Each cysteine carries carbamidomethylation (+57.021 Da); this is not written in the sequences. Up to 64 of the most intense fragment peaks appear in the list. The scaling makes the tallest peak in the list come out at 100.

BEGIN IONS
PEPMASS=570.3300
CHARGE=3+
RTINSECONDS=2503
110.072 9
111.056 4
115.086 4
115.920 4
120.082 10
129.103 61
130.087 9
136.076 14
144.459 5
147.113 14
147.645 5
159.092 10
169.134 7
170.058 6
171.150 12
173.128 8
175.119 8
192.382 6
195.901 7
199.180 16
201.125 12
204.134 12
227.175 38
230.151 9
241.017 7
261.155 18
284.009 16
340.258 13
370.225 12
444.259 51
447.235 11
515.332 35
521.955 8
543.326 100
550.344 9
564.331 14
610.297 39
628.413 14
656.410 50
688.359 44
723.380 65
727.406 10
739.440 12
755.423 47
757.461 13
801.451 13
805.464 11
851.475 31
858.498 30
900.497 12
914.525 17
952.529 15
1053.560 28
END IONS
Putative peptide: RSSLVITTKLYWGGK
Conf.: 0.99
Modifications: none | Mass error: +0.6 ppm | Cleavages seen: 11 of 14 | Measured neutral mass: 1707.968 Da
Peak assignments: 129.103: y1-H2O; 130.087: y1-NH3; 136.076: imm. Y; 147.113: y1; 159.092: imm. W; 173.128: SL-CO internal; 201.125: SL internal; 204.134: y2; 230.151: TK internal; 261.155: y3; 370.225: b7-H2O(2+); 444.259: b4; 447.235: y4; 515.332: a5; 543.326: b5; 550.344: b10(2+); 564.331: precursor-H2O(3+); 610.297: y5; 628.413: a6; 656.410: b6; 723.380: y6; 739.440: b7-H2O; 757.461: b7; 851.475: y7; 858.498: b8; 952.529: y8; 1053.560: y9

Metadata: The sample was prepared from Homo sapiens. Digest: trypsin. Method used for fragmentation: HCD.